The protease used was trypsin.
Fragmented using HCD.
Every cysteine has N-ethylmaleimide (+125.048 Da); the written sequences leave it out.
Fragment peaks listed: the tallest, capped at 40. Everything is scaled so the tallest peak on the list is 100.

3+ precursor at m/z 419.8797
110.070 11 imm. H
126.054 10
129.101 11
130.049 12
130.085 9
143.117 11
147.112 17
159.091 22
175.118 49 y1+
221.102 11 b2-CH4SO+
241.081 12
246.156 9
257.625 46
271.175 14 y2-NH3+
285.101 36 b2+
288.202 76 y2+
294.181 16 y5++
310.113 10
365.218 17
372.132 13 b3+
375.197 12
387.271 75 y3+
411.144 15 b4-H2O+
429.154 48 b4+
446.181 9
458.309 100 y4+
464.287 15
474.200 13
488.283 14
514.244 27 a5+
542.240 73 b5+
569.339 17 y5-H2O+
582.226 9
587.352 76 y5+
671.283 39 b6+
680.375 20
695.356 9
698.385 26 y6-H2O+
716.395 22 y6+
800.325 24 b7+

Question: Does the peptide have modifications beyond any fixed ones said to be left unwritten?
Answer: Yep: oxidation on M1.

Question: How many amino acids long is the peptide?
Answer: A total of 11 residues.

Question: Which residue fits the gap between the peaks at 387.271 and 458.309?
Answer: The residue matching the gap of 71.038 is alanine (A), residue mass 71.037.

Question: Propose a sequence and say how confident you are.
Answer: M[Oxidation]HSGIEEAVIR
Posterior probability: 99%

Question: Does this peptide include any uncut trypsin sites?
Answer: No missed sites.

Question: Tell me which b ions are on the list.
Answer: b2, b3, b4, b5, b6 and b7.

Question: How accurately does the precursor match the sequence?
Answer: The error is -0.8 ppm relative to the theoretical m/z of 419.8801.

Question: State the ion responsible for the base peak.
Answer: The ion at m/z 458.309 is y4+, corresponding to the last 4 residues (AVIR), charge 1+.